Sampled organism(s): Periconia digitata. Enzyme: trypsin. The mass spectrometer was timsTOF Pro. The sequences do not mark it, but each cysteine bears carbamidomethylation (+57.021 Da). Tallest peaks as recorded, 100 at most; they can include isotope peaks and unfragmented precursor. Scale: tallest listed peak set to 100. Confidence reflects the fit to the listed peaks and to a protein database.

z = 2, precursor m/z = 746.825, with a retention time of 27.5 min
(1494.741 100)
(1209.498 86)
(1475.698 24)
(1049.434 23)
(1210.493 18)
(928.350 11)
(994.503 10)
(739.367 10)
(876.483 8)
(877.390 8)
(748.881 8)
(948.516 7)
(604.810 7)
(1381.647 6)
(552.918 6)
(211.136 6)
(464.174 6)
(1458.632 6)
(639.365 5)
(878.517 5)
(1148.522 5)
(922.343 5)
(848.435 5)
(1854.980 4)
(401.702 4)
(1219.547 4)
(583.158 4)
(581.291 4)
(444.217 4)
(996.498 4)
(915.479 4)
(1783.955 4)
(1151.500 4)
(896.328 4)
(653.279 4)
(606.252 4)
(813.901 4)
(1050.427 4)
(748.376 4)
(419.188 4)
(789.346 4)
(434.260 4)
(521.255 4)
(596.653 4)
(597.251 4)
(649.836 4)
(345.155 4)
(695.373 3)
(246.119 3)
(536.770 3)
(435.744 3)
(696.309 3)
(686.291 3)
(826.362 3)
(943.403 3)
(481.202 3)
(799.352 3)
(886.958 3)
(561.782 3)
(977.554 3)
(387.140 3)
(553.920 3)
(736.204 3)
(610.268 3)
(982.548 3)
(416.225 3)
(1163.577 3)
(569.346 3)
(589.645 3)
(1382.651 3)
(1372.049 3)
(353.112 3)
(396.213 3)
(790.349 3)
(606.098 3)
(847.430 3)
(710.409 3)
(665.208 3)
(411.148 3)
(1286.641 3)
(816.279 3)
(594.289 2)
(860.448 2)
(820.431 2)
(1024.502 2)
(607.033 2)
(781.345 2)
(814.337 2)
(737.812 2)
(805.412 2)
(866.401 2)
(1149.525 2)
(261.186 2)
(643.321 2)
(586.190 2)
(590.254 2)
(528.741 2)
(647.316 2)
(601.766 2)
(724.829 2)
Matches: {"SWAVGDDLTEDER": "90%"}
Modifications: none | Chemical formula: C62H93N17O26 | Theoretical neutral mass: 1491.6478 Da | Matched intensity: 11% | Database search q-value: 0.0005 | Protein: mitogen-activated protein kinase (PDIGIT_LOCUS11555, A0A9W4UNW3) | Protein's organism: Periconia digitata
Matched peaks:
  1049.434 y_9
  877.390 y_7
  1148.522 y_10
  1219.547 y_11
  444.217 b_4
  419.188 y_3
  345.155 b_3
  246.119 a_2
  826.362 b_8-H2O
  610.268 y_11++
  737.812 precursor-H2O++
  1149.525 y_10 M+1
  601.766 y_11-NH3++